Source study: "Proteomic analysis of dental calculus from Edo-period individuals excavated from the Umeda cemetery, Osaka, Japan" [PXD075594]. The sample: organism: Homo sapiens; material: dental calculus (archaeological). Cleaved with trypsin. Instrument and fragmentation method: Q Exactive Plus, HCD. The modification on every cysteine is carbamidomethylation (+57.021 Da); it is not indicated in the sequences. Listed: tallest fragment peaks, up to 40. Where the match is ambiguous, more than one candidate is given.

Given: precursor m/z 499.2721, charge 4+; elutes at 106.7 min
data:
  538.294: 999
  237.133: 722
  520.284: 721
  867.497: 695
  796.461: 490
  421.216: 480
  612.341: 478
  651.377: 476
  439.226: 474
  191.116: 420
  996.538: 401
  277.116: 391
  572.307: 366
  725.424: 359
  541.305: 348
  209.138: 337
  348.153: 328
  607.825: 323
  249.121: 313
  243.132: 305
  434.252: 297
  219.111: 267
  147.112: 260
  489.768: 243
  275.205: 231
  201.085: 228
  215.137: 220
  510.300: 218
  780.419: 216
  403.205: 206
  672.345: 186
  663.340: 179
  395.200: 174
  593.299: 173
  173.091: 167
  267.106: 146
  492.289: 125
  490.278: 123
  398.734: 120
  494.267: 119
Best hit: HVTTVLEAFEAALAHEKK [near certain]
Elemental formula: C90H144N24O27
Calculated monoisotopic mass: 1993.0633 Da
Error: -2.0 ppm
Matched intensity: 94%
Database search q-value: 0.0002
Measured neutral mass: 1993.059 Da
Order taken from the database: H1-V2, H15-E16
Ion assignments:
147.112,y1
173.091,int(EA-CO)
191.116,int(AF-CO)
201.085,int(EA)
209.138,a2
215.137,int(LE-CO)
219.111,int(AF)
237.133,b2
243.132,int(LE)
249.121,int(FE-CO)
267.106,int(HE)
275.205,y2
277.116,int(FE)
348.153,int(EAF)
395.200,int(HEK)
398.734,y7²⁺
421.216,b4-H2O
434.252,y8²⁺
439.226,b4
489.768,y9-H2O²⁺
510.300,a5
520.284,b5-H2O
538.294,b5
541.305,y4
572.307,y10²⁺
607.825,y11²⁺
612.341,y5
651.377,b6
663.340,y12-H2O²⁺
672.345,y12²⁺
725.424,y6
780.419,b7
796.461,y7
867.497,y8
996.538,y9